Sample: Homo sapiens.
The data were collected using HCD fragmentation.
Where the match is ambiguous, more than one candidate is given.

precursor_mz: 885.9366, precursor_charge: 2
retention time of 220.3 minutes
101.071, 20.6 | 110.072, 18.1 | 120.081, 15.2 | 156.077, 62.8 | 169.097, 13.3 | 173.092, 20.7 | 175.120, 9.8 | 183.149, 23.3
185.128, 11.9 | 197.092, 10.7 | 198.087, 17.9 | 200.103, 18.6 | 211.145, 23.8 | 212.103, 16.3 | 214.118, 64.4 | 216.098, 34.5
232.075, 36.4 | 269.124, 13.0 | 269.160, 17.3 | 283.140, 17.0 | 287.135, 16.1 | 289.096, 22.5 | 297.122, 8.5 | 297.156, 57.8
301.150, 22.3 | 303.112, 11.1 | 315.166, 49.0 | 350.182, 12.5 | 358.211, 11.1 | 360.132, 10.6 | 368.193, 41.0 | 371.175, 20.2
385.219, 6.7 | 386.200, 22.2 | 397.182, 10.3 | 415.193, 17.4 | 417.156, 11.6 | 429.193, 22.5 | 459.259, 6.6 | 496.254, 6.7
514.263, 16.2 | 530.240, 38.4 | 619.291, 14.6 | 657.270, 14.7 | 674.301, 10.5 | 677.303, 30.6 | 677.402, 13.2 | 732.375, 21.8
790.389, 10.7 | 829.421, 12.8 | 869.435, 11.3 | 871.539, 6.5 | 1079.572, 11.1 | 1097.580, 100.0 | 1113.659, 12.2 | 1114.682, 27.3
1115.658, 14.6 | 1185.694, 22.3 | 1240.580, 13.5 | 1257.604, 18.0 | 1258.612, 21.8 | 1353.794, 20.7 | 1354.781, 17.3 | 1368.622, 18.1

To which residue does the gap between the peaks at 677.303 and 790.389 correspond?
The observed gap, 113.086, agrees with the residue mass of leucine or isoleucine (L/I), 113.084.

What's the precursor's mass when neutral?
From (m/z − 1.00728) × 2 we get 1769.859 Da.

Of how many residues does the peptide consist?
Residue count: 15.

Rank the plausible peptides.
  VNTAQC(cam)PLPLFTC(cam)LH: confident, 99%

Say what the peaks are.
101.071	Imm-Q
110.072	Imm-H
120.081	Imm-F
156.077	y1
173.092	int TA
183.149	int PL-CO
197.092	b2-NH3
198.087	int NT-H2O
200.103	int AQ
211.145	int PL
214.118	b2
216.098	int NT
269.124	int NTA-H2O
269.160	y2
283.140	int TAQ-H2O
287.135	int NTA
289.096	int QC(cam)
297.156	b3-H2O
301.150	int TAQ
315.166	b3
358.211	a4
360.132	int AQC(cam)
368.193	b4-H2O
371.175	int C(cam)PL
386.200	b4
415.193	int NTAQ
429.193	y3
459.259	int PLFT
496.254	b5-H2O
514.263	b5
530.240	y4
619.291	int PLFTC(cam)
657.270	b6-NH3
674.301	b6
677.303	y5
732.375	int PLFTC(cam)L
790.389	y6
869.435	y7-H2O
1079.572	y9-H2O
1097.580	y9
1257.604	y10
1258.612	y10 iso1
1368.622	y11-NH3